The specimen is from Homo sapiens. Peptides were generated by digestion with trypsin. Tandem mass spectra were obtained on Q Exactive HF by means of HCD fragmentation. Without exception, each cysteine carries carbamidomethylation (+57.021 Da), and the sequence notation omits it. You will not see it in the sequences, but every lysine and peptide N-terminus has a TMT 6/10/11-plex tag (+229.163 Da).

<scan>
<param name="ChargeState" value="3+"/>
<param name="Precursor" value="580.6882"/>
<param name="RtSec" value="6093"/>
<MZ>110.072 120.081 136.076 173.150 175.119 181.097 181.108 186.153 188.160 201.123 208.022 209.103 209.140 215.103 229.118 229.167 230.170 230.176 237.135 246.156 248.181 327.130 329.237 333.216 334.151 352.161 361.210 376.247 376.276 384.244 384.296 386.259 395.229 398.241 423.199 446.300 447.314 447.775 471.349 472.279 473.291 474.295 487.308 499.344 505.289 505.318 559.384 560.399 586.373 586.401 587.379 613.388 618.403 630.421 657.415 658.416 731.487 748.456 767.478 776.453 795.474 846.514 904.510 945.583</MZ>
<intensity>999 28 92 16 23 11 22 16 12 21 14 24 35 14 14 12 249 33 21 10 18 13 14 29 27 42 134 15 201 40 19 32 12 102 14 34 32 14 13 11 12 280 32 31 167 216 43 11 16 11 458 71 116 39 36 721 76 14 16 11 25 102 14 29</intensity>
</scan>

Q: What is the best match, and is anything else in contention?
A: MLLAHVDLIEK
Posterior probability: 99%
Not ruled out: -

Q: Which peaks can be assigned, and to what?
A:
376.276  y1
505.318  y2
618.403  y3
731.487  y4
846.514  y5
945.583  y6
473.291  y6^2
361.210  b1
474.295  b2
587.379  b3
658.416  b4
795.474  b5
398.241  b5^2
447.775  b6^2
505.289  b7^2
487.308  y2-H2O
333.216  a1
446.300  a2
559.384  a3
630.421  a4
767.478  a5
181.108  int(AH-CO)
201.123  int(DL-CO)
209.103  int(AH)
209.140  int(HV-CO)
215.103  int(VD)
229.118  int(DL)
237.135  int(HV)
352.161  int(HVD)
423.199  int(AHVD)
110.072  imm(H)
230.170  cleaved tag

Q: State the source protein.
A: DNA-directed RNA polymerases I, II, and III subunit RPABC5 (POLR2L, P62875), residues 48 to 58.

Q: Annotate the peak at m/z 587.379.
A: The signal at m/z 587.379 is annotated b3: the first 3 residues (MLL), charge 1+.